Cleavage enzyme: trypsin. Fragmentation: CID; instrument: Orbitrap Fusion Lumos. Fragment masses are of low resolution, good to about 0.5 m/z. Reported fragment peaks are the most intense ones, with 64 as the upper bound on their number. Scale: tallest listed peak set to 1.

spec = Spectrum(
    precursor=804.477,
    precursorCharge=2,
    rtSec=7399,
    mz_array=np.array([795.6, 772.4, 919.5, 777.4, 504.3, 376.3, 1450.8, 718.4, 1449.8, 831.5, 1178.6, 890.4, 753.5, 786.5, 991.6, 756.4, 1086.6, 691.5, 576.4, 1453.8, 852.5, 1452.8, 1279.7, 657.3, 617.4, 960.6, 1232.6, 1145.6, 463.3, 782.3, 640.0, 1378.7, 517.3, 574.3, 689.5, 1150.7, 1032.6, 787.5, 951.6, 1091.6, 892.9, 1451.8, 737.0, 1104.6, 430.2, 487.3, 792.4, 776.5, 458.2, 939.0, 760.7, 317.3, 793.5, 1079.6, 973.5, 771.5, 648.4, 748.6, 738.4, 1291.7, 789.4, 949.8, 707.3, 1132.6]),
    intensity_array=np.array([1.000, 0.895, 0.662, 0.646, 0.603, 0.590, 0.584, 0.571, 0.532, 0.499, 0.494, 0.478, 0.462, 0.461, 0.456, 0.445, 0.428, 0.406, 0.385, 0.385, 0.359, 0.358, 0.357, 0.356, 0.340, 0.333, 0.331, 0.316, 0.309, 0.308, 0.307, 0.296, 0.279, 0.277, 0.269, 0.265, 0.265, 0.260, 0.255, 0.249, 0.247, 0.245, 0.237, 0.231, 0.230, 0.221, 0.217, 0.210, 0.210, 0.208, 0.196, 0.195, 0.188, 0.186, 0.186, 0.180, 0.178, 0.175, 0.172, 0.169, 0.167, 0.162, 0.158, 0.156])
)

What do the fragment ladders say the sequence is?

The 2+ precursor at m/z 804.477 corresponds to a neutral mass of 1606.939 Da.

y ladder (C-terminus first), start = water + proton (19.018):
y1 376.3: +357.3 = K(+229.16)
y2 504.3: +128.0 = Q
y3 617.4: +113.1 = L/I
y4 718.4: +101.0 = T
y5 831.5: +113.1 = L/I
y6 960.6: +129.1 = E
y7 1091.6: +131.0 = M
y8 1178.6: +87.0 = S
y9 1291.7: +113.1 = L/I
From: last y ion; to: whole peptide (MH+); difference: 316.2 = S with the terminal +229.16

The b ladder begins at 1.007 (a proton) and is read from the N-terminus:
b1 317.3: +316.3 = S with the terminal +229.16
b2 430.2: +112.9 = L/I
b3 517.3: +87.1 = S
b4 648.4: +131.1 = M
b5 777.4: +129.0 = E
b6 890.4: +113.0 = L/I
b7 991.6: +101.2 = T
b8 1104.6: +113.0 = L/I
b9 1232.6: +128.0 = Q
Remaining mass between the last b ion and MH+ - H2O: 357.3 = K(+229.16)

Match = [+229.1629]-SLSMELTIQK[+229.1629], mass (calc.) = 1606.937 Da. The ladders do not distinguish L from I.

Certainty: 99%
Explained peaks:
- p-H2O++, 795.6
- b5, 777.4
- y2, 504.3
- y1, 376.3
- y4, 718.4
- y5, 831.5
- y8, 1178.6
- b6, 890.4
- b7, 991.6
- b8-H2O, 1086.6
- y3, 617.4
- y6, 960.6
- b9, 1232.6
- b3, 517.3
- y7, 1091.6
- b8, 1104.6
- b2, 430.2
- y2-NH3, 487.3
- b1, 317.3
- b7-H2O, 973.5
- b4, 648.4
- y9, 1291.7